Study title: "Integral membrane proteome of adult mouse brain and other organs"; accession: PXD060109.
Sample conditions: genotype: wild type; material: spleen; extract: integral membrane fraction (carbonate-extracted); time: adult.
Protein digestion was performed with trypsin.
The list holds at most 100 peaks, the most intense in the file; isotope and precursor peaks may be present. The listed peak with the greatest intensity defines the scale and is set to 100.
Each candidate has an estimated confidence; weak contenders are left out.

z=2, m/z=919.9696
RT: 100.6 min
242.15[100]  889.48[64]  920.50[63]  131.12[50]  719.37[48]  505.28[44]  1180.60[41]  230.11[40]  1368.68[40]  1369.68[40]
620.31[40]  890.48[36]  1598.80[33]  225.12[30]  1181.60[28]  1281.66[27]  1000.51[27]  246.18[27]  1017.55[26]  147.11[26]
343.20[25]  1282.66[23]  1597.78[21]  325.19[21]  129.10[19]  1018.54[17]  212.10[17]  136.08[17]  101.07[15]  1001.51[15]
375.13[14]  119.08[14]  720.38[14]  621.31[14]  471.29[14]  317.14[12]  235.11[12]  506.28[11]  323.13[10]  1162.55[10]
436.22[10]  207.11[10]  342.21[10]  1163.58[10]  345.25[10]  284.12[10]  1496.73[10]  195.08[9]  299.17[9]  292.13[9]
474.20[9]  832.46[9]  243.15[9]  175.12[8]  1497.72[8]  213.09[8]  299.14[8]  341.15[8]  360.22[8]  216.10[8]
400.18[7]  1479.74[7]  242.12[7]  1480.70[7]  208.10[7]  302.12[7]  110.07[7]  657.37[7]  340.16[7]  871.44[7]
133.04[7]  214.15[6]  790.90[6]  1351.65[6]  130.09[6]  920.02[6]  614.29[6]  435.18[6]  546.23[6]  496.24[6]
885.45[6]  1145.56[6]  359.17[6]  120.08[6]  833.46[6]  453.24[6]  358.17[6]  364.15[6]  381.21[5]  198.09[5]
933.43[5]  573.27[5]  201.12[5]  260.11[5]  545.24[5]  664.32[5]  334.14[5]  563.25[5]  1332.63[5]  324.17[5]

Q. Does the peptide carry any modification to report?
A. Yes: carbamidomethylation on C13.

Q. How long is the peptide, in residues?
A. Peptide length = 16 residues.

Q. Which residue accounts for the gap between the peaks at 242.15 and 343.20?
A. The gap amounts to 101.05; the matching residue is threonine (T) at residue mass 101.05.

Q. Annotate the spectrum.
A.
immonium Q	101.07
y(1)-H2O	129.10
y(1)-NH3	130.09
immonium C(cam)	133.04
immonium Y	136.08
y(1)	147.11
int(QS-H2O)	198.09
int(QT-H2O)	212.10
a(2)	214.15
int(QS)	216.10
b(2)-NH3	225.12
int(QT)	230.11
b(2)	242.15
b(2) 13C	243.15
y(2)	246.18
int(C(+57.02)V)	260.11
int(YQ)	292.13
int(TQS-H2O)	299.14
int(QGI)	299.17
int(TQS)	317.14
b(3)-H2O	325.19
int(QTQ-H2O)	340.16
b(3)	343.20
y(3)	345.25
int(QTQ)	358.17
int(C(+57.02)VV)	359.17
int(VDC(+57.02))	375.13
b(4)-H2O	453.24
int(VDC(+57.02)V)	474.20
y(4)	505.28
y(4) 13C	506.28
y(5)	620.31
y(5) 13C	621.31
y(6)	719.37
y(6) 13C	720.38
y(7)	832.46
y(7) 13C	833.46
y(8)	889.48
y(8) 13C	890.48
b(8)-NH3	933.43
y(9)-NH3	1000.51
y(9)-NH3 13C	1001.51
y(9)	1017.55
y(10)-NH3	1163.58
y(10)	1180.60
y(10) 13C	1181.60
y(11)	1281.66
y(11) 13C	1282.66
y(12)-NH3	1351.65
y(12)	1368.68
y(12) 13C	1369.68
y(13)-NH3	1479.74
y(13)	1496.73
y(14)	1597.78
y(14) 13C	1598.80

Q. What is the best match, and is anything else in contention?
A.
1. LQTQSTYQGIVDC(+57.02)VVK - secure, 99%

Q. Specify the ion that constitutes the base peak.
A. For m/z 242.15, the assignment is b(2): the first 2 residues (LQ), charge 1+.